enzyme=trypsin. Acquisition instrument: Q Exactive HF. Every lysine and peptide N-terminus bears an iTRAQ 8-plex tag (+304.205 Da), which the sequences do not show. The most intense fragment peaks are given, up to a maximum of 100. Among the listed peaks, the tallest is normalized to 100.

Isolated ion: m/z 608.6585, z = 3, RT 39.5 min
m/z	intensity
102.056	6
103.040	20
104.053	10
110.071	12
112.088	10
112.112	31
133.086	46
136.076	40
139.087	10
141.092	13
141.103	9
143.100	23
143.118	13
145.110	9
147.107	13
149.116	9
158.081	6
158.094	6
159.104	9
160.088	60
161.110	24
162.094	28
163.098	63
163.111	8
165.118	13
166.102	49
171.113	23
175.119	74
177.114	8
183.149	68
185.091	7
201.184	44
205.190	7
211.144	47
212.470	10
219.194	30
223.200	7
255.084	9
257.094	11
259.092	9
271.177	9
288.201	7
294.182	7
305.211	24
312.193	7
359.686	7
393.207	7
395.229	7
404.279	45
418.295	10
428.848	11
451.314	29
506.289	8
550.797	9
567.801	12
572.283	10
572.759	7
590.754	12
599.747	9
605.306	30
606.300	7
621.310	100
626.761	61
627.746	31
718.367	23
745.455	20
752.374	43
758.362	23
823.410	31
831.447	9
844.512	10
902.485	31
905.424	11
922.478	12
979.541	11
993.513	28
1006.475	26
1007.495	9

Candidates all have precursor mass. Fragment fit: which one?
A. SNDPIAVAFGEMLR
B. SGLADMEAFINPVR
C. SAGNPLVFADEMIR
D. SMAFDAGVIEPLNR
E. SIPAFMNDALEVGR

Option: A; peptide: SNDPIAVAFGEMLR. For the b and y ions, the match counts are 12 for A, 1 for B, 2 for C, 1 for D and 1 for E.

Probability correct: 0.99
Fragment matches:
E immonium: 102.056
M immonium: 104.053
R-NH3 immonium: 112.088
y1-NH3: 158.094
y1: 175.119
y2-NH3: 271.177
y2: 288.201
cleaved tag: 305.211
b2: 506.289
y5: 605.306
b3: 621.310
b4: 718.367
y6: 752.374
y7: 823.410
b5: 831.447
b6: 902.485
y8: 922.478
y9: 993.513